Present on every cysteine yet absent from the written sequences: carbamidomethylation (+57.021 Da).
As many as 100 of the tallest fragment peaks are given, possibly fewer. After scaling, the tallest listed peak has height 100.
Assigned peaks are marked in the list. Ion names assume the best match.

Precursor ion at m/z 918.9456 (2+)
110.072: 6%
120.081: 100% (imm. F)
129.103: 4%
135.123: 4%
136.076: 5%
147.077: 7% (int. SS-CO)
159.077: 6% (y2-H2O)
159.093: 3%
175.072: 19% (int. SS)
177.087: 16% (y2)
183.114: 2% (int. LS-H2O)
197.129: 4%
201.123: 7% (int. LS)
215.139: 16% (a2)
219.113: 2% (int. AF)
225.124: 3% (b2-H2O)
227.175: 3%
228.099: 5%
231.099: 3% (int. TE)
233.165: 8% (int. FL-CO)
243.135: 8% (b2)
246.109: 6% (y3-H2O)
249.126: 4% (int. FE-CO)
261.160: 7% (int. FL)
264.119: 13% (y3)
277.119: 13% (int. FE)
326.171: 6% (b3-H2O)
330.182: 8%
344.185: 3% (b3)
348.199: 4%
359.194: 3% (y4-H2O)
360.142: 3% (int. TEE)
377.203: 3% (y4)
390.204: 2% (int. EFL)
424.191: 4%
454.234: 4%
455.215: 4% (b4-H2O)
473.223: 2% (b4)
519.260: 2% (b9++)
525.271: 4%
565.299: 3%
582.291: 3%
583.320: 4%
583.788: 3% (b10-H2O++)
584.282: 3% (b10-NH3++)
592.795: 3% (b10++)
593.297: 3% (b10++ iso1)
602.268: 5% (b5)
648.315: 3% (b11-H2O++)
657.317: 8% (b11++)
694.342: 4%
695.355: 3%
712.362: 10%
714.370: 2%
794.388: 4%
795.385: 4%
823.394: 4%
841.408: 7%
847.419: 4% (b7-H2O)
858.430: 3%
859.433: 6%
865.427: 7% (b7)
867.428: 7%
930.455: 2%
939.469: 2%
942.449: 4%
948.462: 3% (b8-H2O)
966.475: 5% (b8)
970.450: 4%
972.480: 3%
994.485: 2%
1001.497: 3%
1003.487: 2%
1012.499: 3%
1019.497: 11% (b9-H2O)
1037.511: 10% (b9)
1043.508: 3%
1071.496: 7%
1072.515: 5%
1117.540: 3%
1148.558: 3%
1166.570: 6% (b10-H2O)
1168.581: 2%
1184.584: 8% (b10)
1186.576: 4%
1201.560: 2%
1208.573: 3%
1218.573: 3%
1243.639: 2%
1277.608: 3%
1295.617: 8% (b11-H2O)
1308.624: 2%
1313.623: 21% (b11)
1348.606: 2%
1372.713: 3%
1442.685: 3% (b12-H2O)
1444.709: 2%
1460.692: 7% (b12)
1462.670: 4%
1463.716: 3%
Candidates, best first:
- ELTEEK(+6.02)ETAFEFLSSA, 0.99
Monoisotopic mass: 1835.8772 Da | Precursor mass error: -0.3 ppm | Intensity explained: 66% | Cleavages seen: 12 of 15 | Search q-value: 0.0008 | Protein's organism: Mus musculus

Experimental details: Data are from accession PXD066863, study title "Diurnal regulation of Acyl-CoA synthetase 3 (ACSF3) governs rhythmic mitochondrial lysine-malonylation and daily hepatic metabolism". This one is from Mus musculus. The sample: material: liver; genotype: Acsf3 knockdown (sh-Acsf3); time: 21 hour; extract: anti-malonyl-lysine antibody enrichment; spike-in: heavy SILAC liver reference mix. Proteolysis: trypsin. Note that the data were acquired on Orbitrap Exploris 480 with HCD fragmentation.